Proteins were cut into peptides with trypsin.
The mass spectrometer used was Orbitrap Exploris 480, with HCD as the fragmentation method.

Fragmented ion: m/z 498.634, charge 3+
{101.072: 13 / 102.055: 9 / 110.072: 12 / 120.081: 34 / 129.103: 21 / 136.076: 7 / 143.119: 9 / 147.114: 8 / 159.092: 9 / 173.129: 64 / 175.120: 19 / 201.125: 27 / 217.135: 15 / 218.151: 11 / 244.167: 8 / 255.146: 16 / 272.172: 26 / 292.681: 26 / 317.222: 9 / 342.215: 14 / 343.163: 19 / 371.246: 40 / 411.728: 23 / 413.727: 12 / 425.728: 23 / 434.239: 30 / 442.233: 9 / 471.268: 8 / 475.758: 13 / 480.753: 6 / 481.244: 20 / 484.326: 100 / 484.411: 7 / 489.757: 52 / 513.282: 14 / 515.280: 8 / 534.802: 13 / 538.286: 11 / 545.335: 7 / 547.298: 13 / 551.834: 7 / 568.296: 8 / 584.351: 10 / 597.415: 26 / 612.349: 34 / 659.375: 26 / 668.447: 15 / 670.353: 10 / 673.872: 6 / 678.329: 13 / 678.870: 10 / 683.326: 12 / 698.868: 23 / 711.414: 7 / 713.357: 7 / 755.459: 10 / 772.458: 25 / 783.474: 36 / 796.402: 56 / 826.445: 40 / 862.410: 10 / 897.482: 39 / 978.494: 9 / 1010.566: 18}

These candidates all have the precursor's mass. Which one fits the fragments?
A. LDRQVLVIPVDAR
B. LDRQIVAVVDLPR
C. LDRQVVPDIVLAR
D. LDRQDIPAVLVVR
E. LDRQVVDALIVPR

It is E, LDRQVVDALIVPR. Match counts for b and y ions: 3 for A, 3 for B, 5 for C, 2 for D and 14 for E.

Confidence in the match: very high, 99%
Ions assigned: 101.072 [immonium Q], 175.120 [y1], 201.125 [a2], 255.146 [y2-17], 272.172 [y2], 371.246 [y3], 413.727 [b7^2+], 442.233 [int(QVVD)], 484.326 [y4], 513.282 [b4], 584.351 [a5], 597.415 [y5], 612.349 [b5], 668.447 [y6], 711.414 [b6], 783.474 [y7], 826.445 [b7], 897.482 [b8], 1010.566 [b9]